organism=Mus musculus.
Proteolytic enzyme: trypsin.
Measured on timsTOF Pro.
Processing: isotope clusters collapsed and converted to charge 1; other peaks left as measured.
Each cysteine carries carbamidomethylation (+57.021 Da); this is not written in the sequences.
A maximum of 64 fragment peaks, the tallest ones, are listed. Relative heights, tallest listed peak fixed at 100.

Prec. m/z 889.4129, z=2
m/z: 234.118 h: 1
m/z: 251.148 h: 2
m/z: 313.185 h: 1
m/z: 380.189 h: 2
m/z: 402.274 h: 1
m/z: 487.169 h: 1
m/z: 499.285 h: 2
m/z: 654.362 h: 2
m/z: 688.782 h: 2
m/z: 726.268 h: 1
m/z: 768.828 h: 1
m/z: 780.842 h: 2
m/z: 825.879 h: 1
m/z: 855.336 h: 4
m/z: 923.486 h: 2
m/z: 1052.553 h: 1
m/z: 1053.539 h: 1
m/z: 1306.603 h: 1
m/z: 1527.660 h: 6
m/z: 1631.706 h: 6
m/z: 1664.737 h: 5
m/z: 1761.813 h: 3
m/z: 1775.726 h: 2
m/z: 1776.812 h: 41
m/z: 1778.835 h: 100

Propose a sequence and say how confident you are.
IHEGCEEPATHN[Deamidated]ALAK (95%)

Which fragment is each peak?
b2 251.148 | b3 380.189 | y4 402.274 | y6 654.362 | b12++ 688.782 | b14++ 780.842 | b7 855.336 | y9 923.486 | y10 1052.553 | y14 1527.660 | b15 1631.706 | y15 1664.737

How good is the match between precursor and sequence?
Computed m/z 889.4123, giving +0.6 ppm error.

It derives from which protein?
Clathrin heavy chain 1 (Cltc, Q68FD5), residues 866 to 881 (shared; other genes: 1).

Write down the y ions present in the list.
y4, y6, y9, y10, y14 and y15.